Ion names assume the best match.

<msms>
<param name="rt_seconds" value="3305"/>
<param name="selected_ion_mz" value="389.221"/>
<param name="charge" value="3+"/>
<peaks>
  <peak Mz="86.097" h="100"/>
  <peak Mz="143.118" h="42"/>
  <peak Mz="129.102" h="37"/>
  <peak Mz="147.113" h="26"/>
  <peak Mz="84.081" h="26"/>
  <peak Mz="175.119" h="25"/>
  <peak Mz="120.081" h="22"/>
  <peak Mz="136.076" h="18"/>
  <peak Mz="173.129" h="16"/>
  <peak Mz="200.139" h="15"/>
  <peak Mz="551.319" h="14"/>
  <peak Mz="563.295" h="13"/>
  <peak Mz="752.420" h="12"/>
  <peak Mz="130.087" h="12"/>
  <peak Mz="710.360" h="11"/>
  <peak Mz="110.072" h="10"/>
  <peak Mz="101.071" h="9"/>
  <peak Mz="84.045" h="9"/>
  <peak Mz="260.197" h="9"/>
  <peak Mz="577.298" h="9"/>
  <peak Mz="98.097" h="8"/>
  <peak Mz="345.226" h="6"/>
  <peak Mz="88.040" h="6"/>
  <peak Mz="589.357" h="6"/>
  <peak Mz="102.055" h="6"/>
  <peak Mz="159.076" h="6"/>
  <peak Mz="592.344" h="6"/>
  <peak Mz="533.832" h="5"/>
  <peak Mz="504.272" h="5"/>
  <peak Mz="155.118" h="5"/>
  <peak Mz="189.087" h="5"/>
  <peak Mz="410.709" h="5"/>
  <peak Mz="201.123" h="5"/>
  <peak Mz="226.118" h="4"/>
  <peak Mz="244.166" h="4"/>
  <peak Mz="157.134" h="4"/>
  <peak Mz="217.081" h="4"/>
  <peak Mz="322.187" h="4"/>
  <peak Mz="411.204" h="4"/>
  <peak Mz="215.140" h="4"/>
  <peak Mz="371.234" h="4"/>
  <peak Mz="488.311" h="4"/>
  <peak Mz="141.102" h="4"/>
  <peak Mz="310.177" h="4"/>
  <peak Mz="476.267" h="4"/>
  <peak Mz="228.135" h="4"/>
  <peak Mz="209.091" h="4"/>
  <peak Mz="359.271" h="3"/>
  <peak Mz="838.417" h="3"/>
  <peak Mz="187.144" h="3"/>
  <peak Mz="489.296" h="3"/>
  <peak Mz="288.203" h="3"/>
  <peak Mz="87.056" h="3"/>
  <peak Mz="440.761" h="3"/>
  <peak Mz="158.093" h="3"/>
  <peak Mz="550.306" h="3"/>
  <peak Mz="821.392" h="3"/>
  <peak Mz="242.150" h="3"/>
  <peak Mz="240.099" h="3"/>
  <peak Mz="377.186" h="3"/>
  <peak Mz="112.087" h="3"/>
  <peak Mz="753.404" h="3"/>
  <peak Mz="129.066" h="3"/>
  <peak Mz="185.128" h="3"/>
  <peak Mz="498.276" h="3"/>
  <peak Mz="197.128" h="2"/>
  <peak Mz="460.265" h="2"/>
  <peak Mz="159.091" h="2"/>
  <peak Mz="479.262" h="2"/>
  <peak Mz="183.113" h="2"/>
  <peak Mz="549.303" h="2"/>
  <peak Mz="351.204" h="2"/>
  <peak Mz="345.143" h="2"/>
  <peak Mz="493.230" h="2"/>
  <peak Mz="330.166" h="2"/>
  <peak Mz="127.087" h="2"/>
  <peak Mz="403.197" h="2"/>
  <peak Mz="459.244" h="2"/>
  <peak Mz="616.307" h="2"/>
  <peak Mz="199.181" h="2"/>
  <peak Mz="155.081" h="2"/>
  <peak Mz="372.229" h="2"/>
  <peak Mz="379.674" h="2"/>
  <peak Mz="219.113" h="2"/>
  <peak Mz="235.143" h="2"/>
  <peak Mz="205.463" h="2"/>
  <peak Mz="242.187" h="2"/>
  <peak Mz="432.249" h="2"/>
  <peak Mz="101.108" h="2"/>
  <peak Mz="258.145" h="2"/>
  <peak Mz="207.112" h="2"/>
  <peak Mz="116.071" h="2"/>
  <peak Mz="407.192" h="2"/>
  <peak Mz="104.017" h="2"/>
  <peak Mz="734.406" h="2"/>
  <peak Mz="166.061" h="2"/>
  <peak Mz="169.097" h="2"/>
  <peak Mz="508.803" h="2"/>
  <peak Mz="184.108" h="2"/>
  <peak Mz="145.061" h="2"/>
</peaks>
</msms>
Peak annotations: y1 at 147.11, y2 at 260.20, y4 at 488.31, y5 at 589.36, y6 at 752.42, y7++ at 440.76, y8++ at 498.28, b4 at 577.30, y1-H2O at 129.10, y1-NH3 at 130.09, y2-H2O at 242.19, y6-H2O at 734.41, y7-NH3++ at 432.25, a1 at 143.12, a2 at 258.15, a4 at 549.30, int(TEV) at 330.17, int(DKY) at 407.19, int(YTEV) at 493.23, imm. E-H2O at 84.05, imm. K-NH3 at 84.08, imm. L/I at 86.10, imm. D at 88.04, imm. K at 101.11, imm. E at 102.06, imm. Y at 136.08
Candidate sequences:
* (cam)-IDKYTEVLK: 0.85
Matched intensity: 50%
Cleavages seen: 7 of 8
Source protein: Large ribosomal subunit protein uL13 (RPL13A, P40429)
Measured neutral mass: 1164.641 Da

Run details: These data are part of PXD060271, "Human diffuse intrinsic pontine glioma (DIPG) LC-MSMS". Source organism: Homo sapiens. Experimental condition: material: cells; extract: anti-Flag immunoprecipitation. Proteolytic enzyme: trypsin. Spectra were acquired by HCD fragmentation; the instrument was Q Exactive HF.